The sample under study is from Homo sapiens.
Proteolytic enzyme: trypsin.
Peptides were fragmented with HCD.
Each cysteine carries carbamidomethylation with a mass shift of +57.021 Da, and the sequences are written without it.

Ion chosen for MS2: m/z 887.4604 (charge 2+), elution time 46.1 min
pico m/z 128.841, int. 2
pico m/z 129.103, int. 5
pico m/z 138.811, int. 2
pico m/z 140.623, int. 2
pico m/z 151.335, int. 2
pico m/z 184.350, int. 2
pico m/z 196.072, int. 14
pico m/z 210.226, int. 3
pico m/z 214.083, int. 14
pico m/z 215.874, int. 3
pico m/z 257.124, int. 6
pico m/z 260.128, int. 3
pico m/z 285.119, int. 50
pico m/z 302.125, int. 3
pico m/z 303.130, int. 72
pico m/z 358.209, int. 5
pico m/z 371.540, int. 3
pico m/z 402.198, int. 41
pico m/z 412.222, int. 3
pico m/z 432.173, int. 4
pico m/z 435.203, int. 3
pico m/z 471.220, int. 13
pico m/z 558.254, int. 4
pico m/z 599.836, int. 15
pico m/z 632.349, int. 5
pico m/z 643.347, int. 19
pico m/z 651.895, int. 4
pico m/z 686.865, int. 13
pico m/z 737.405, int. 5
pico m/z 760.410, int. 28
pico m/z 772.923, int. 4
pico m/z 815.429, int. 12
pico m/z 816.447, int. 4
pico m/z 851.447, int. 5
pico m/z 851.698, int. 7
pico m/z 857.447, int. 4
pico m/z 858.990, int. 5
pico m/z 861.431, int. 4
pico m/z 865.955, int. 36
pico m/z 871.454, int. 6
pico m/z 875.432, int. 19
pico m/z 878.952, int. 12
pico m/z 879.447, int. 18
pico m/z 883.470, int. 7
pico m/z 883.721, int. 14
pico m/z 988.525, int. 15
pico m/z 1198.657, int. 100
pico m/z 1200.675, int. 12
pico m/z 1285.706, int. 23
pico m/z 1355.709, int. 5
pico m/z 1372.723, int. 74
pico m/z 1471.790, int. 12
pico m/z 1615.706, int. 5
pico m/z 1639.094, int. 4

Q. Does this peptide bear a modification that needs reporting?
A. Yep: carbamylation on the N-terminus.

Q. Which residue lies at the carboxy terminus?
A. K (lysine).

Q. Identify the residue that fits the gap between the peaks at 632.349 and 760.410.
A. The observed gap, 128.061, agrees with the residue mass of glutamine (Q), 128.059.

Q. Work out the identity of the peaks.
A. {"129.10": "y1-18", "214.08": "b2-18", "257.12": "int(QQ)", "285.12": "b3-18", "303.13": "b3", "402.20": "b4", "471.22": "b5-18", "558.25": "b6-18", "599.84": "y10^2", "632.35": "y5", "643.35": "y11^2", "686.87": "y12^2", "760.41": "y6", "815.43": "y15^2", "875.43": "y7", "878.95": "p-17^2", "879.45": "p-17^2+i", "988.53": "y8", "1198.66": "y10", "1355.71": "y12-17", "1372.72": "y12", "1471.79": "y13"}

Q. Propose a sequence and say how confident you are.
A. (+43.01)-TSAVSSPLLDQQRNSK
Confidence: 0.99